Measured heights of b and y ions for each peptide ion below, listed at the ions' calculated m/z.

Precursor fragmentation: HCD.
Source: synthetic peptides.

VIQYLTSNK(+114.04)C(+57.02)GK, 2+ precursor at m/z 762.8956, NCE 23
147.113 | 2 = y1
204.134 | 8 = y2
213.160 | 18 = b2
341.218 | 52 = b3
364.165 | 14 = y3
504.282 | 33 = b4
592.790 | 3 = y9^2
606.303 | 12 = y4
617.366 | 28 = b5
656.819 | 87 = y10^2
713.361 | 16 = y11^2
718.413 | 15 = b6
720.346 | 17 = y5
807.378 | 46 = y6
908.425 | 100 = y7
919.488 | 4 = b8
1021.510 | 48 = y8
1161.626 | 11 = b9
1184.573 | 70 = y9
1312.631 | 22 = y10

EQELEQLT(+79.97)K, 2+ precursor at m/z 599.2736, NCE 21
147.113 | 11 = y1
258.108 | 31 = b2
328.127 | 23 = y2
387.151 | 11 = b3
406.202 | 3 = y6^2
441.211 | 26 = y3
470.723 | 5 = y7^2
500.235 | 6 = b4
534.752 | 6 = y8^2
569.269 | 55 = y4
698.312 | 100 = y5
811.396 | 62 = y6
940.439 | 74 = y7

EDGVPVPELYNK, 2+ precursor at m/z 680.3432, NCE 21
245.077 | 2 = b2
302.098 | 18 = b3
401.167 | 36 = b4
480.263 | 14 = y8^2
597.288 | 4 = b6
763.398 | 17 = y6
862.467 | 1 = y7
959.520 | 100 = y8
1115.609 | 2 = y10

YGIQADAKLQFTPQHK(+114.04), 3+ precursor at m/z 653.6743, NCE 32
221.092 | 36 = b2
261.156 | 28 = y1
312.167 | 5 = y4^2
334.176 | 11 = b3
398.215 | 50 = y2
462.235 | 7 = b4
620.844 | 12 = y9^2
623.326 | 100 = y4
656.362 | 16 = y10^2
713.875 | 14 = y11^2
724.374 | 31 = y5
749.394 | 34 = y12^2
813.423 | 26 = y13^2
871.442 | 31 = y6
898.476 | 24 = y15^2
999.501 | 24 = y7
1112.585 | 32 = y8

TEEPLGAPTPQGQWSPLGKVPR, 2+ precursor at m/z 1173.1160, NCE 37
175.119 | 15 = y1
231.098 | 42 = b2
272.172 | 52 = y2
360.140 | 24 = b3
371.240 | 22 = y3
457.193 | 7 = b4
499.335 | 8 = y4
556.357 | 20 = y5
612.846 | 5 = y11^2
627.298 | 5 = b6
669.441 | 4 = y6
698.336 | 12 = b7
725.402 | 40 = y13^2
766.493 | 56 = y7
775.926 | 6 = y14^2
824.452 | 7 = y15^2
853.525 | 48 = y8
859.970 | 4 = y16^2
1039.605 | 33 = y9
1167.663 | 13 = y10
1224.685 | 49 = y11
1352.743 | 9 = y12
1449.796 | 87 = y13
1550.844 | 8 = y14
1647.897 | 100 = y15
1718.934 | 5 = y16
1775.955 | 17 = y17

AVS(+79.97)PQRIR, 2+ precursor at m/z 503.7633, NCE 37
171.113 | 8 = b2
175.119 | 54 = y1
286.685 | 2 = y4^2
288.203 | 13 = y2
335.211 | 100 = y5^2
338.111 | 1 = b3
418.711 | 1 = y6^2
444.304 | 4 = y3
572.363 | 3 = y4
669.415 | 23 = y5

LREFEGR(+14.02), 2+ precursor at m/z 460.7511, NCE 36
189.135 | 33 = y1
246.156 | 82 = y2
270.192 | 18 = b2
375.199 | 17 = y3
399.235 | 10 = b3
404.209 | 22 = y6^2
522.267 | 46 = y4
546.303 | 12 = b4
651.310 | 100 = y5
675.346 | 45 = b5
732.367 | 21 = b6

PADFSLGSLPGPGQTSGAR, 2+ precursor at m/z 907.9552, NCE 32
169.097 | 3 = b2
175.119 | 1 = y1
284.124 | 27 = b3
303.178 | 1 = y3
390.210 | 2 = y4
431.193 | 7 = b4
464.236 | 2 = y10^2
491.257 | 2 = y5
518.225 | 6 = b5
631.309 | 3 = b6
688.330 | 2 = b7
773.390 | 5 = y8
775.362 | 3 = b8
830.411 | 6 = y9
888.446 | 2 = b9
927.464 | 100 = y10
1040.548 | 11 = y11
1127.580 | 10 = y12
1184.602 | 30 = y13
1297.686 | 11 = y14
1384.718 | 10 = y15
1531.786 | 3 = y16
1646.813 | 2 = y17

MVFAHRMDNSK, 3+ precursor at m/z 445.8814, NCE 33
147.113 | 16 = y1
231.116 | 16 = b2
234.145 | 14 = y2
348.188 | 14 = y3
375.682 | 1 = y6^2
378.185 | 1 = b3
444.211 | 29 = y7^2
463.215 | 3 = y4
479.730 | 39 = y8^2
553.264 | 100 = y9^2
595.266 | 2 = b10^2
602.798 | 29 = y10^2
750.356 | 8 = y6
887.415 | 12 = y7
958.452 | 11 = y8
1105.521 | 2 = y9

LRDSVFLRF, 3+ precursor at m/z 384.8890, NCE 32
166.086 | 5 = y1
236.629 | 3 = b4^2
270.192 | 11 = b2
291.674 | 4 = y4^2
322.187 | 11 = y2
385.219 | 24 = b3
435.271 | 99 = y3
442.237 | 4 = y7^2
472.251 | 82 = b4
571.320 | 23 = b5
582.340 | 100 = y4

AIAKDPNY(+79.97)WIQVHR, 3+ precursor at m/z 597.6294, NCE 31
175.119 | 43 = y1
185.128 | 28 = b2
312.178 | 31 = y2
411.246 | 35 = y3
477.210 | 24 = b8^2
499.287 | 16 = b5
539.305 | 100 = y4
646.800 | 70 = y9^2
652.389 | 63 = y5
704.314 | 29 = y10^2
710.383 | 8 = b7
768.361 | 8 = y11^2
803.880 | 65 = y12^2
838.468 | 52 = y6
953.413 | 43 = b8
1081.498 | 6 = y7
1139.492 | 17 = b9
1292.594 | 15 = y9